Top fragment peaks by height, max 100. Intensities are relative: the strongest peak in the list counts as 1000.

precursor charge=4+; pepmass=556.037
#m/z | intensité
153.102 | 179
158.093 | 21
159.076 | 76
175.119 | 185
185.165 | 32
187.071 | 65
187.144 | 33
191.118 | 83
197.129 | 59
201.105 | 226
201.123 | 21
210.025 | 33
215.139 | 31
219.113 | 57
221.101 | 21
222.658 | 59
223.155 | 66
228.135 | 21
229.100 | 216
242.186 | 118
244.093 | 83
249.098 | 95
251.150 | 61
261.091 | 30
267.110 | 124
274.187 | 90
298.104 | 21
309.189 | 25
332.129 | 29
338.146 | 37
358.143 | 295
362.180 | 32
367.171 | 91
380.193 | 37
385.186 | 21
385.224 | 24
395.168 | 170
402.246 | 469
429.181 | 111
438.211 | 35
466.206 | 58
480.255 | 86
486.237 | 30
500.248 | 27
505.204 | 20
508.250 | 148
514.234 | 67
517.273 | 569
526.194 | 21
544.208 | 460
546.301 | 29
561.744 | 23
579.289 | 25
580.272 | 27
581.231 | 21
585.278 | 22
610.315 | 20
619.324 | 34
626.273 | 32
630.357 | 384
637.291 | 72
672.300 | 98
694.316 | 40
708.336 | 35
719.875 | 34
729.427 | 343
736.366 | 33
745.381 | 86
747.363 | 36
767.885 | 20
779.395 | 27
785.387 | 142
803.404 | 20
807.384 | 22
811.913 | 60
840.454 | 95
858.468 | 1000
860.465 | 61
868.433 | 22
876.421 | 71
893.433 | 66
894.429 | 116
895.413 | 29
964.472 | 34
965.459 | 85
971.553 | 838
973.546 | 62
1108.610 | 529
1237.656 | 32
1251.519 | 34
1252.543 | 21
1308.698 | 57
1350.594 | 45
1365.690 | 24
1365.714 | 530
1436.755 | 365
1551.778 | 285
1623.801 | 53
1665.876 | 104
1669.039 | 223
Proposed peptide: LKPMEADAGAEHIEVLDQVR
Reliability: 0.99
Close rivals: -
Mods: none; Precursor neutral mass: 2220.119 Da; Residues whose order the peaks leave open: L1-K2, P3-E5
Interpreted peaks:
- y1, 175.119
- y2, 274.187
- y3, 402.246
- y4, 517.273
- y5, 630.357
- y6, 729.427
- y7, 858.468
- y8, 971.553
- y9, 1108.610
- y10, 1237.656
- y11, 1308.698
- y12, 1365.714
- y13, 1436.755
- y14, 1551.778
- y15²⁺, 811.913
- b2, 242.186
- b7, 785.387
- y1-NH3, 158.093
- y3-NH3, 385.224
- y4-NH3, 500.248
- y7-H2O, 840.454
- y9-NH3²⁺, 546.301
- y14-NH3²⁺, 767.885
- y15-NH3²⁺, 803.404
- AD-CO internal, 159.076
- AD internal, 187.071
- PM-CO internal, 201.105
- HI-CO internal, 223.155
- QV internal, 228.135
- PM internal, 229.100
- DQ internal, 244.093
- EH-H2O internal, 249.098
- HI internal, 251.150
- ME internal, 261.091
- EH internal, 267.110
- MEA internal, 332.129
- AEH internal, 338.146
- PME internal, 358.143
- EHI-H2O internal, 362.180
- EHI internal, 380.193
- GAEH internal, 395.168
- PMEA internal, 429.181
- KPME internal, 486.237
- PMEAD internal, 544.208

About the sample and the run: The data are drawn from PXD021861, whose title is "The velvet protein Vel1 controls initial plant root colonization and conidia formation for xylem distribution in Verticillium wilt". This sample is of Verticillium dahliae JR2 origin. Recorded for this sample: strain: JR2; material: mycelium; medium: potato dextrose medium; time: 72 h growth; extract: GFP-Trap affinity pull-down. The peptides result from digestion with trypsin. For these measurements the instrument was Q Exactive HF. Fragment m/z values are singly charged equivalents where a charge could be assigned, and as recorded otherwise.